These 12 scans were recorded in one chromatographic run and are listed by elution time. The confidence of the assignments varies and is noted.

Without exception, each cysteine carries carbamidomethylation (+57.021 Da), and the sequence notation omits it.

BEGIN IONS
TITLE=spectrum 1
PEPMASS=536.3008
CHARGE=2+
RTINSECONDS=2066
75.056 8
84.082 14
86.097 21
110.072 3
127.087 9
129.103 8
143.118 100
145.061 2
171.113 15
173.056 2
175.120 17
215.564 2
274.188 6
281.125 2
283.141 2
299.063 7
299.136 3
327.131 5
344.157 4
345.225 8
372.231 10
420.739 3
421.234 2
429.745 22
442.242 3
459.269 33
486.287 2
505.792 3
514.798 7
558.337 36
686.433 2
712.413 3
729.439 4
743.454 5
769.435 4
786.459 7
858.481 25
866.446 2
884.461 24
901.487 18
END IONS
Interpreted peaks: none
First choice: no confident match

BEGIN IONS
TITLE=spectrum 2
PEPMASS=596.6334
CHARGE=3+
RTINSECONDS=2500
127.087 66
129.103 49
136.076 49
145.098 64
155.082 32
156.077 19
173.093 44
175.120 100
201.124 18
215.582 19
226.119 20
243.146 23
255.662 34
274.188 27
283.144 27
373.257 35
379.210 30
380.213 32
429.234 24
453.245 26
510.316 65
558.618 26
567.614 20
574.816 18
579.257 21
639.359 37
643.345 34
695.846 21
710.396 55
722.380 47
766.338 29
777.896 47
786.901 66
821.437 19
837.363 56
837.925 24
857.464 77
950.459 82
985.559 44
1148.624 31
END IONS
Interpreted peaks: none
First choice: not identified

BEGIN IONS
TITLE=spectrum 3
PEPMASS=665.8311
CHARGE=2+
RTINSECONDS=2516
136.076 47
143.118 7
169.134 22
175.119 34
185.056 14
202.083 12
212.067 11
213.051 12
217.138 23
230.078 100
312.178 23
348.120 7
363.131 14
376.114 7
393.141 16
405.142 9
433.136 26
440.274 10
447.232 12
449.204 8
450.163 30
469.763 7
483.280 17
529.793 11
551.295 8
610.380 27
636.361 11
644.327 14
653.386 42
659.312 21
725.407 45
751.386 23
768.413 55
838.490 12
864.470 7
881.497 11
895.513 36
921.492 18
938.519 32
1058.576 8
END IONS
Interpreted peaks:
  175.119 y1+
  312.178 y2+
  483.280 y3+
  653.386 y5+
  768.413 y6+
  881.497 y7+
  938.519 y8+
  469.763 y8++
  551.295 y9++
  230.078 b2+
  393.141 b3+
  450.163 b4+
  636.361 y5-NH3+
  751.386 y6-NH3+
  864.470 y7-NH3+
  921.492 y8-NH3+
  212.067 b2-H2O+
  213.051 b2-NH3+
  376.114 b3-NH3+
  433.136 b4-NH3+
  202.083 a2+
  449.204 int YGID
  136.076 imm Y
First choice: DNYGIDGIK(+43.01)HR
Confidence: fairly high
Error: +3.8 ppm; Organism: Methanococcus maripaludis; Stretches of unproven order: D1-N2, G7-I8

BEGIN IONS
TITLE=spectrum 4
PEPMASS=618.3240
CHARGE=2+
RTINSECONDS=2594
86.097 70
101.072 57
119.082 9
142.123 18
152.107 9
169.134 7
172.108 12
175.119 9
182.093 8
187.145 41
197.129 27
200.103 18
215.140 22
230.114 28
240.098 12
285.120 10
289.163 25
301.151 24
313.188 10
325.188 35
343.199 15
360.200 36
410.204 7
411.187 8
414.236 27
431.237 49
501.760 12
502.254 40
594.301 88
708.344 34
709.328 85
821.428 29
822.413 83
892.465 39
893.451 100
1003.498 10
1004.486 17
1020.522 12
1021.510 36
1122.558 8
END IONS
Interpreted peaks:
  175.119 y1+
  289.163 y3+
  360.200 y4+
  431.237 y5+
  594.301 y6+
  709.328 y7+
  822.413 y8+
  893.451 y9+
  1021.510 y10+
  1122.558 y11+
  215.140 b2+
  343.199 b3+
  414.236 b4+
  197.129 b2-H2O+
  325.188 b3-H2O+
  187.145 a2+
  172.108 int QA-CO
  200.103 int QA
  230.114 int TQ
  301.151 int TQA
  313.188 int QAL
  86.097 imm L/I
  101.072 imm Q
First choice: LTQALN(+0.98)YAAGGR
Confidence: high
Error: +2.3 ppm; Stretches of unproven order: none

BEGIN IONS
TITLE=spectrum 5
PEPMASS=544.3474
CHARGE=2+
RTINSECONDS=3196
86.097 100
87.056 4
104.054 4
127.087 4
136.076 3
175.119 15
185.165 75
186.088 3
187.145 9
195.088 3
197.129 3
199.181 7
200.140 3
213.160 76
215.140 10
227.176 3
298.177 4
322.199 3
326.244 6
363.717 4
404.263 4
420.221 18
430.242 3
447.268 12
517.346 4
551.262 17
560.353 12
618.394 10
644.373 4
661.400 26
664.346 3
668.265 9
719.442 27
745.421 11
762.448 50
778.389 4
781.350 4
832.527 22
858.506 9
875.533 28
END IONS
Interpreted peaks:
  175.119 y1+
  447.268 y3+
  560.353 y4+
  661.400 y5+
  762.448 y6+
  875.533 y7+
  213.160 b2+
  326.244 b3+
  430.242 y3-NH3+
  644.373 y5-NH3+
  322.199 y5-H2O++
  745.421 y6-NH3+
  858.506 y7-NH3+
  185.165 a2+
  187.145 int IT-CO
  197.129 int IT-H2O
  199.181 int LI-CO
  215.140 int IT
  227.176 int LI
  86.097 imm L/I
First choice: VLITTLTK(+43.01)R
Confidence: fairly high
Error: +3.8 ppm; Organism: Methanococcus maripaludis; Stretches of unproven order: V1-L2, T7-K8

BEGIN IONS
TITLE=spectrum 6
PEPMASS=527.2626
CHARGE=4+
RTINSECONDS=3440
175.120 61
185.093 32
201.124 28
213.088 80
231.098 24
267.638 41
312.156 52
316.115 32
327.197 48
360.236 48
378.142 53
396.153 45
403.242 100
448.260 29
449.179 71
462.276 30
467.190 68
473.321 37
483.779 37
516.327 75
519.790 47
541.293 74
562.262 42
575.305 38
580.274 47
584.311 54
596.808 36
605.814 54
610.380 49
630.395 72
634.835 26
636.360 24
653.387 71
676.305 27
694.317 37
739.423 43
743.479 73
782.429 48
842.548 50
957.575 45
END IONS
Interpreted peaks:
  175.120 y1+
  403.242 y3+
  516.327 y4+
  653.387 y5+
  327.197 y5++
  782.429 y6+
  448.260 y7++
  483.779 y8++
  541.293 y9++
  605.814 y10++
  396.153 b3+
  467.190 b4+
  580.274 b5+
  694.317 b6+
  636.360 y5-NH3+
  596.808 y10-H2O++
  378.142 b3-H2O+
  449.179 b4-H2O+
  562.262 b5-H2O+
  676.305 b6-H2O+
  231.098 a2+
  316.115 int EDA
First choice: EEHAINTTEDALEHIGK(+43.01)R
Confidence: medium

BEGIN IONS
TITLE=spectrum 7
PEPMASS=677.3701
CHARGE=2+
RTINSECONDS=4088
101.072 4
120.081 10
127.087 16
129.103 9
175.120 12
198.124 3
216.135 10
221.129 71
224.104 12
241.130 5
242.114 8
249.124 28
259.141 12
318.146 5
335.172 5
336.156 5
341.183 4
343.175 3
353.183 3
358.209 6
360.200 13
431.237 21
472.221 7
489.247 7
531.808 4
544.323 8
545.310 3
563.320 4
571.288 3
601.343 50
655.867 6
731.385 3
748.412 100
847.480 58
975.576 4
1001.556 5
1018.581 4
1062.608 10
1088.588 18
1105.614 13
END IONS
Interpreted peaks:
  175.120 y1+
  360.200 y3+
  431.237 y4+
  544.323 y5+
  601.343 y6+
  748.412 y7+
  847.480 y8+
  1018.581 y9+
  1105.614 y10+
  249.124 b2+
  336.156 b3+
  343.175 y3-NH3+
  731.385 y7-NH3+
  1001.556 y9-NH3+
  1088.588 y10-NH3+
  318.146 b3-H2O+
  489.247 b4-H2O+
  221.129 a2+
  241.130 int SK(+43.01)-H2O
  259.141 int SK(+43.01)
  358.209 int SK(+43.01)V
  101.072 imm Q
  120.081 imm F
First choice: TFSK(+43.01)VFGLAGQR
Confidence: fairly high
Error: +4.1 ppm; Organism: Methanococcus maripaludis; Stretches of unproven order: T1-F2, G10-Q11

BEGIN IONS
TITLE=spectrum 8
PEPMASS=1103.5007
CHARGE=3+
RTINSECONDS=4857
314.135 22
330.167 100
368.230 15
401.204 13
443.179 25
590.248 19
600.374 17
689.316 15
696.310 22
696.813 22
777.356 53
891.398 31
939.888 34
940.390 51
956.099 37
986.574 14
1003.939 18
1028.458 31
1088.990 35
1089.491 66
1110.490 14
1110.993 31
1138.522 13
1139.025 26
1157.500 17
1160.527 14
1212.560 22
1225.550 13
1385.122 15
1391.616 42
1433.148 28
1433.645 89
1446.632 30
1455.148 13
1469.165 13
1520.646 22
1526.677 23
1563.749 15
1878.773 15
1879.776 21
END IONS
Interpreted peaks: none
First choice: unknown

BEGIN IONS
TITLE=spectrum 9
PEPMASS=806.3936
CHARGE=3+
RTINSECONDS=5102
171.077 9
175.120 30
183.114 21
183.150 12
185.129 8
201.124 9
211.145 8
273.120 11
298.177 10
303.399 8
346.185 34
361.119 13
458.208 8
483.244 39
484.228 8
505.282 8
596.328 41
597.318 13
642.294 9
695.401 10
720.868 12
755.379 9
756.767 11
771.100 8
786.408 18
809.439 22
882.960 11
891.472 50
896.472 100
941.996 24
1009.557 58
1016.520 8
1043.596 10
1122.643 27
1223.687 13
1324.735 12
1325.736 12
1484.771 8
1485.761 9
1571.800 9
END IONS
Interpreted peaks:
  175.120 y1+
  346.185 y3+
  483.244 y4+
  596.328 y5+
  695.401 y6+
  809.439 y7+
  896.472 y8+
  1009.557 y9+
  505.282 y9++
  1122.643 y10+
  1223.687 y11+
  1324.735 y12+
  1484.771 y13+
  1571.800 y14+
  786.408 y14++
  891.472 y16++
  941.996 y17++
  273.120 b3+
  882.960 y16-NH3++
  183.114 int LS-H2O
  183.150 int PL-CO
  201.124 int LS
  211.145 int PL
  298.177 int PLS
  458.208 int PLSC
  1325.736 y12+ 13C
First choice: TGNN(+0.98)M(+15.99)TPLSCTTLISNVLHGNR
Confidence: fairly high
Competing matches: TGN(+0.98)NM(+15.99)TPLSCTTLISNVLHGNR - very low
Error: +4.7 ppm; Organism: Methanococcus maripaludis; Stretches of unproven order: T1-N3, N4-M5, P7-L8, G20-N21

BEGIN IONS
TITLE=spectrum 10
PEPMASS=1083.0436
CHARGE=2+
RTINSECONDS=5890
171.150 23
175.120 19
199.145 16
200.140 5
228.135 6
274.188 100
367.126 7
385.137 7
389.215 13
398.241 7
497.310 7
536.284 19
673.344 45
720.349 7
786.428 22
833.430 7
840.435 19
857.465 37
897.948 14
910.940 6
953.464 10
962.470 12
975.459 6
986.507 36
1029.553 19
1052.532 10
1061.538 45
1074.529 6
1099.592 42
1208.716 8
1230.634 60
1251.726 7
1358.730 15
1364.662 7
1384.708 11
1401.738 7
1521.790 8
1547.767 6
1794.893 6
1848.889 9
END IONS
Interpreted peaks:
  175.120 y1+
  274.188 y2+
  389.215 y3+
  536.284 y4+
  673.344 y5+
  786.428 y6+
  857.465 y7+
  986.507 y8+
  1099.592 y9+
  1230.634 y10+
  1358.730 y11+
  1521.790 y12+
  840.435 y14++
  199.145 b2+
  975.459 y16-NH3++
  171.150 a2+
  1074.529 precursor-NH3++
First choice: VVE(+43.99)NGTYKMLEALHFDVR
Confidence: fairly high
Error: +4.8 ppm; Organism: Methanococcus maripaludis; Stretches of unproven order: E3-N4, G5-T6

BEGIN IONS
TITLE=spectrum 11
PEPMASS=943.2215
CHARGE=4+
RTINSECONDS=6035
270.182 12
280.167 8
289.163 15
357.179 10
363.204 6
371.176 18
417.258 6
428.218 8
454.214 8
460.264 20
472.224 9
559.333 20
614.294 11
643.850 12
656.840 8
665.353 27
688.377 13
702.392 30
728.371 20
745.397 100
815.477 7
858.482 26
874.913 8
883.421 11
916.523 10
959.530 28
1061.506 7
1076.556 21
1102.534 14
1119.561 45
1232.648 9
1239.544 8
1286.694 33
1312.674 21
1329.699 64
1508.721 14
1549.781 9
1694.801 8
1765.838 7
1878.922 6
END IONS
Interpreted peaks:
  289.163 y2+
  460.264 y3+
  559.333 y4+
  280.167 y4++
  688.377 y5+
  745.397 y6+
  858.482 y7+
  959.530 y8+
  1119.561 y9+
  1232.648 y10+
  1329.699 y11+
  665.353 y11++
  1549.781 y13+
  270.182 b3+
  1508.721 b15+
  1694.801 b16+
  1765.838 b17+
  883.421 b17++
  1878.922 b18+
  1061.506 b20++
  728.371 y6-NH3+
  1102.534 y9-NH3+
  1312.674 y11-NH3+
  656.840 y11-NH3++
  874.913 b17-NH3++
  357.179 int LQD
  371.176 int PIC
  428.218 int ALQD
  472.224 int PICT
First choice: GIVSNTAEVCHGPSVWALQDVGYPICTLGEVK(+43.01)NR
Confidence: fairly high
Error: +5.7 ppm; Stretches of unproven order: G1-V3, S4-V15, Q19-D20, G22-Y23, N33-R34

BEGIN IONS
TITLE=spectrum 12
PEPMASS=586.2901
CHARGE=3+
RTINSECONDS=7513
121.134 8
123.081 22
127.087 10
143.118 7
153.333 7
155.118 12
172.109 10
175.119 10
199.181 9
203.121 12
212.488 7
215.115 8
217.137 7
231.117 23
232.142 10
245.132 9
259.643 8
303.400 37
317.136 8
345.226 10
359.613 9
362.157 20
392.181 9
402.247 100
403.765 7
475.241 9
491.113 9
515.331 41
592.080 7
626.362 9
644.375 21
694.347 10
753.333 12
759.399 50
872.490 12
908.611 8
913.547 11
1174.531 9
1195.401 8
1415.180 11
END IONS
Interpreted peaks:
  175.119 y1+
  232.142 y2+
  345.226 y3+
  402.247 y4+
  515.331 y5+
  644.375 y6+
  759.399 y7+
  872.490 y8+
  231.117 b2+
  362.157 b3+
  475.241 b4+
  753.333 b6+
  215.115 y2-NH3+
  626.362 y6-H2O+
  203.121 a2+
  217.137 int ML-CO
  245.132 int ML
  392.181 int LYD
First choice: VMMLYDMLDELGIGR picked at isotope +1
Confidence: high
Organism: Methanococcus maripaludis; Stretches of unproven order: V1-M2, Y5-D6

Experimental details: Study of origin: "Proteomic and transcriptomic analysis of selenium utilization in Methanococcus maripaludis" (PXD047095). Taxon: Methanococcus maripaludis. Sample details: strain: JJ (DSM 2067); genome: CP026606; material: cells; medium: McSe medium. Peptides were generated by digestion with trypsin. MS instrument: Q Exactive | fragmentation: HCD.